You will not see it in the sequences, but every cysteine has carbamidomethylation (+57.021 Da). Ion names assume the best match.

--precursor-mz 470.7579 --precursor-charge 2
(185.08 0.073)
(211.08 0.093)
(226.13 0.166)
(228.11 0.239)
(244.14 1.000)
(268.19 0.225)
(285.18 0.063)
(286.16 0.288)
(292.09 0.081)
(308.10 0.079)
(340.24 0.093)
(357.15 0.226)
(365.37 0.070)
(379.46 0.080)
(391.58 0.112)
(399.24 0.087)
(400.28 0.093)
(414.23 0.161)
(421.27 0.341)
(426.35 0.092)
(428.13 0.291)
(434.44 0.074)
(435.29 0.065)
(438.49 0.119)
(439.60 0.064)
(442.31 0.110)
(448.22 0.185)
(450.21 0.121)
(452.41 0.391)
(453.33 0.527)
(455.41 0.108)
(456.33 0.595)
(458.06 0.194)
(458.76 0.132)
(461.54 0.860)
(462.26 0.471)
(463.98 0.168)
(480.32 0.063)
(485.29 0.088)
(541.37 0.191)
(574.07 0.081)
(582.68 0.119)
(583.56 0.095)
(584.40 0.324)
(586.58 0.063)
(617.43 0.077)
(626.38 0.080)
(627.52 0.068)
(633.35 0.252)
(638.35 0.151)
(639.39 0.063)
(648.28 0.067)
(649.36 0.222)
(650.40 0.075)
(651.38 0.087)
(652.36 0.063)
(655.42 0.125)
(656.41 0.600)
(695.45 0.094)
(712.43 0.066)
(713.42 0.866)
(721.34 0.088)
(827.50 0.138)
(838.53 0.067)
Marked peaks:
ion	m/z
y1	185.08
y2	286.16
y3	399.24
y4	456.33
y5	584.40
y6	713.42
y7	827.50
y7^2+	414.23
b2	228.11
b3	357.15
b4	485.29
b6	655.42
y2-H2O	268.19
y6-H2O	695.45
b2-NH3	211.08
b3-NH3	340.24
b6-NH3	638.35
p-H2O^2+	461.54
b6-NH3 M+1	639.39
Proposed sequence: LNEQGITR(+10.01)
Match probability: 0.99
Matched intensity: 39%
Cleavages seen: 7 of 7
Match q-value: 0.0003
Source protein: Valine--tRNA ligase (valS, A6QHJ8)
Position in protein: 96-103
Measured neutral mass: 939.501 Da

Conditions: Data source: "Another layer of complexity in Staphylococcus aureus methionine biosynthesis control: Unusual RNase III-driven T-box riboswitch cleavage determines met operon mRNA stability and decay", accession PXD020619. The sample analysed here came from Staphylococcus aureus subsp. aureus str. Newman. The digesting enzyme was trypsin. MS2 fragmentation method: CID. MS2 resolution: low (0.5 m/z tolerance).